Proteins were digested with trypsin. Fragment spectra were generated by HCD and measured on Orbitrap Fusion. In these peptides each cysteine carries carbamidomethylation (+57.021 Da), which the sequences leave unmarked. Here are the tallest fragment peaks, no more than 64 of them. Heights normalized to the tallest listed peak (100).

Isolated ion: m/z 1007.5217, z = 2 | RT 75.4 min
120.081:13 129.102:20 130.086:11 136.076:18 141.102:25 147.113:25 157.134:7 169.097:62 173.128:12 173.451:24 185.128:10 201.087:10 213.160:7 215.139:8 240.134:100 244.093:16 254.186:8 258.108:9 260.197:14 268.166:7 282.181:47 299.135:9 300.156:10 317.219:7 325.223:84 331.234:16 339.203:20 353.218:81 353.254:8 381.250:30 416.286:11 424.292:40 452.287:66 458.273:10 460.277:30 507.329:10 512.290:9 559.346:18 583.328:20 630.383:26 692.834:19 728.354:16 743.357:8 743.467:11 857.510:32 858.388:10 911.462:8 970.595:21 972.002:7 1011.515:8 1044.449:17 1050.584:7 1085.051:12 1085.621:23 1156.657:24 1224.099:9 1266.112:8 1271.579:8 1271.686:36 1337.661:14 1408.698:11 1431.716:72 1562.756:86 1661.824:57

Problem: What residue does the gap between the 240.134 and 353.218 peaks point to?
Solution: The spacing comes out at 113.084. That corresponds to leucine or isoleucine (L/I), residue mass 113.084.

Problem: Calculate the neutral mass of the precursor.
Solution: 2013.029 Da, where the mass equals 2 times (m/z − 1.00728).

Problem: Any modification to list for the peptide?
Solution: No, none to report.

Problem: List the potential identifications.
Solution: APAIVMCDADINLAVEAIK
Probability: 99%

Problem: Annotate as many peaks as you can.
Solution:
* 240.134 = b3
* 1562.756 = y14
* 325.223 = a4
* 353.218 = b4
* 1431.716 = y13
* 452.287 = b5
* 169.097 = b2
* 1661.824 = y15
* 282.181 = int PAI
* 424.292 = a5
* 1271.686 = y12
* 857.510 = y8
* 460.277 = y4
* 381.250 = int PAIV
* 630.383 = y6
* 147.113 = y1
* 141.102 = a2
* 1156.657 = y11
* 1085.621 = y10
* 970.595 = y9
* 583.328 = b6
* 129.102 = y1-H2O
* 559.346 = y5
* 1044.449 = b10
* 331.234 = y3
* 260.197 = y2
* 743.467 = y7
* 130.086 = y1-NH3
* 185.128 = int AI
* 201.087 = int EA
* 858.388 = b8
* 300.156 = int ADI
* 512.290 = int PAIVM
* 1271.579 = b12
* 743.357 = b7
* 972.002 = y18^2
* 157.134 = int AI-CO
* 213.160 = int IV

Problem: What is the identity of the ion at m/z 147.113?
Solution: m/z: 147.113 | Ion: y1 | Description: the last residue (K), charge 1+

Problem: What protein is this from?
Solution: Lactaldehyde dehydrogenase (aldA, A0AA86ALK8, Sulfurospirillum multivorans), residues 266 to 284.

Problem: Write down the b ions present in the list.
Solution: b2, b3, b4, b5, b6, b7, b8, b10 and b12.

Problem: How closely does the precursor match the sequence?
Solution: Using the theoretical m/z of 1007.5210, one obtains an error of +0.7 ppm.